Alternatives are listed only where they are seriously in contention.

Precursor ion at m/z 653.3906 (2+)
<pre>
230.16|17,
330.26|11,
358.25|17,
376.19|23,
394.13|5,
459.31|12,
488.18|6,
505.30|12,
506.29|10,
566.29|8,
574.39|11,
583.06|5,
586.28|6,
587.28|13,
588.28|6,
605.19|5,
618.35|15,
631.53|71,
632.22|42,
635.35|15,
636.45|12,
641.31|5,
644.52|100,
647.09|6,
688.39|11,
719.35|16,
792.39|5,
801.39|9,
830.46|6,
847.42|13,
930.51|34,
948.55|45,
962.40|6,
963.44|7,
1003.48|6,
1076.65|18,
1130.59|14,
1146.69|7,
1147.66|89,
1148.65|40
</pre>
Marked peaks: y(1) at 376.19 | y(2) at 505.30 | y(3) at 618.35 | y(4) at 719.35 | y(5) at 847.42 | y(6) at 948.55 | b(1) at 358.25 | b(2) at 459.31 | b(3) at 587.28 | b(4) at 688.39 | b(5) at 801.39 | b(6) at 930.51 | y(2)-NH3 at 488.18 | y(5)-NH3 at 830.46 | a(1) at 330.26 | precursor-H2O++ at 644.52 | b(3) iso1 at 588.28
Proposed peptide: (+229.16)-QTQTLEK(+229.16) [high]
Modified residues: a TMT 6/10/11-plex tag on the N-terminus and a TMT 6/10/11-plex tag on K7; Chemical formula: C51[13C]8H102N12[15N]2O18; Share of listed intensity explained: 46%; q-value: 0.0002; Species: Rattus norvegicus; Precursor neutral mass: 1304.767 Da; Residues the ladder does not order: none

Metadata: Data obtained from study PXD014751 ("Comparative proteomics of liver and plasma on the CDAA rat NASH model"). The sample under study is from Rattus norvegicus. Experimental condition: strain: Han Wistar (RjHan:WI); time: 12 weeks on diet; diet: CDAA and CSAA animals mixed in one TMT plex. Digestion was done with trypsin. The fragmentation method was CID, and the measurements were made on Orbitrap Fusion Lumos. Fragment tolerance: 0.5 m/z.